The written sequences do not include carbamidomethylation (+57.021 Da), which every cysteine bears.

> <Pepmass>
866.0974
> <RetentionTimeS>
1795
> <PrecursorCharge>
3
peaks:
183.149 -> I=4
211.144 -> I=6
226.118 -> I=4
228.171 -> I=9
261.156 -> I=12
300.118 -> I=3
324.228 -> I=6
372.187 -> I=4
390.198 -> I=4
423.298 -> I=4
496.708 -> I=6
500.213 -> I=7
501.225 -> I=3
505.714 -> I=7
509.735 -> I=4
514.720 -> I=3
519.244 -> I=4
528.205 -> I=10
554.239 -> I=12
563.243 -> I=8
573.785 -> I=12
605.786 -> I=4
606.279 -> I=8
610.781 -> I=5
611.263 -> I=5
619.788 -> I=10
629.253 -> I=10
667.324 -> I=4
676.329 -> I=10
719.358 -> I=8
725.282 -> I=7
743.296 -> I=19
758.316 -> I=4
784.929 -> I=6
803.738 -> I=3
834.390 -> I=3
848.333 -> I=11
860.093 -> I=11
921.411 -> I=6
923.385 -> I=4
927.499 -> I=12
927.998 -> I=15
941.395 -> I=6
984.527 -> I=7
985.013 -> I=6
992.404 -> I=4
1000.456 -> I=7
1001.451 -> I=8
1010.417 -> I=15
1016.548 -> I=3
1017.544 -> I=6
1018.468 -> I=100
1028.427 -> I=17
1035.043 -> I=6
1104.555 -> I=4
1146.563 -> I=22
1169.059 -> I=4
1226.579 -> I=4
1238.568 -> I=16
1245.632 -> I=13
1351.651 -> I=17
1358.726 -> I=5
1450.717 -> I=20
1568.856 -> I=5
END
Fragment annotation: 261.156 (y2 +NK), 390.198 (y3 +E), 519.244 (y4 +E), 606.279 (y5 +S), 719.358 (y6 +L), 834.390 (y7 +D), 921.411 (y8 +S), 1018.468 (y9 +P), 509.735 (y9²⁺), 1146.563 (y10 +K), 573.785 (y10²⁺), 1245.632 (y11 +V), 1358.726 (y12 +L), 1568.856 (y14 +PL), 784.929 (y14²⁺), 927.499 (y17²⁺ +PTS), 984.527 (y18²⁺ +N), 1035.043 (y19²⁺ +T), 528.205 (b5), 629.253 (b6 +T), 743.296 (b7 +N), 941.395 (b9 +PT), 1028.427 (b10 +S), 514.720 (b10²⁺), 563.243 (b11²⁺ +P), 1238.568 (b12 +L), 619.788 (b12²⁺), 1351.651 (b13 +L), 676.329 (b13²⁺), 1450.717 (b14 +V), 372.187 (y3-H2O), 501.225 (y4-H2O), 1000.456 (y9-H2O), 1001.451 (y9-NH3), 725.282 (b7-H2O), 923.385 (b9-H2O), 1010.417 (b10-H2O), 505.714 (b10-H2O²⁺), 554.239 (b11-H2O²⁺), 610.781 (b12-H2O²⁺), 667.324 (b13-H2O²⁺), 500.213 (a5), 860.093 (precursor-H2O³⁺), 183.149 (int. PL-CO), 211.144 (int. PL), 228.171 (int. VK), 300.118 (int. PSD), 324.228 (int. PLL), 423.298 (int. PLLV), 927.998 (y17²⁺ 13C)
Plausible peptides:
1. TSSDHTNPTSPLLVKPSDLSEENK (confident, 99%)
Elemental formula: C109H178N30O43; Theoretical neutral mass: 2595.2664 Da; Mass error: +1.5 ppm; Intensity explained: 88%; Taxon: Mus musculus; Neutral mass: 2595.270 Da

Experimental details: Organism(s): Mus musculus. Sample details: strain: B16F10; material: cells; genotype: stable expression of TurboID-MFN2; extract: streptavidin pull-down of biotinylated proteins. Protein cleavage by trypsin. Fragment spectra were generated by HCD and measured on Q Exactive.